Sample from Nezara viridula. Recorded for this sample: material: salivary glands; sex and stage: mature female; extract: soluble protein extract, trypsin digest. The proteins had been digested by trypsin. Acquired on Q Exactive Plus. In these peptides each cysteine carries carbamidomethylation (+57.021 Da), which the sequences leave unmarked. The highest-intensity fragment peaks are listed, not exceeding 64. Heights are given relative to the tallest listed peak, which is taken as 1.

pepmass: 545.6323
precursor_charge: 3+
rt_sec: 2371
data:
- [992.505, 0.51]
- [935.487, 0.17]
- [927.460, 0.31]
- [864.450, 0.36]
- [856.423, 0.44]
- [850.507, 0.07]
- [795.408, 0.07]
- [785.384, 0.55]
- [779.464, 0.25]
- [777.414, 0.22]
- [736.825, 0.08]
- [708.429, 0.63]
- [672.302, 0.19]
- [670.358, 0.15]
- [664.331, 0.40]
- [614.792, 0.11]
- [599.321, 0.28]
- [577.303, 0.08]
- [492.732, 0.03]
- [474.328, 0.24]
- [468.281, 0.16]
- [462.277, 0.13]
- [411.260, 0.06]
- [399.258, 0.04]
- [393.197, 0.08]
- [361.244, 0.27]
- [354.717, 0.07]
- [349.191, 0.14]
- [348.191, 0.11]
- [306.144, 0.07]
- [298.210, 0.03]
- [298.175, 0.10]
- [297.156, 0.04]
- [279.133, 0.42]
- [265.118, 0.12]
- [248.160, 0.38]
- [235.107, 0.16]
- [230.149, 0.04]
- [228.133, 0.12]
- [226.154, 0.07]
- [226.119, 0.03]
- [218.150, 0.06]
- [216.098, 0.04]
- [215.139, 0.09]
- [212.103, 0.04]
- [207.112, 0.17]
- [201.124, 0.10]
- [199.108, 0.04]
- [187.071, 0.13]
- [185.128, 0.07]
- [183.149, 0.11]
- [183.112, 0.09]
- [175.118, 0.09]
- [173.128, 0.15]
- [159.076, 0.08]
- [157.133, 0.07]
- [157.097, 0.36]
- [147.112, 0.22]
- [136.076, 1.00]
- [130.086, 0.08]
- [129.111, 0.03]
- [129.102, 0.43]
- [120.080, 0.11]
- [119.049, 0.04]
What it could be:
1) KPEIMADAAYAIITK: weak, 50%
2) KPEIMADAAYAILTK: weak, 50%
These differ only by I and L, which have the same mass.
Peak assignments for the first candidate: 147.112 is y1 | 248.160 is y2 | 361.244 is y3 | 474.328 is y4 | 708.429 is y6 | 354.717 is y6++ | 779.464 is y7 | 850.507 is y8 | 226.154 is b2 | 468.281 is b4 | 599.321 is b5 | 670.358 is b6 | 785.384 is b7 | 393.197 is b7++ | 856.423 is b8 | 927.460 is b9 | 129.102 is y1-H2O | 130.086 is y1-NH3 | 230.149 is y2-H2O | 157.133 is int(AI-CO) | 159.076 is int(AD-CO) | 185.128 is int(AI) | 187.071 is int(AD) | 207.112 is int(AY-CO) | 215.139 is int(IT) | 235.107 is int(AY) | 298.210 is int(AII) | 306.144 is int(AAY) | 348.191 is int(YAI) | 399.258 is int(AIIT) | 136.076 is Imm-Y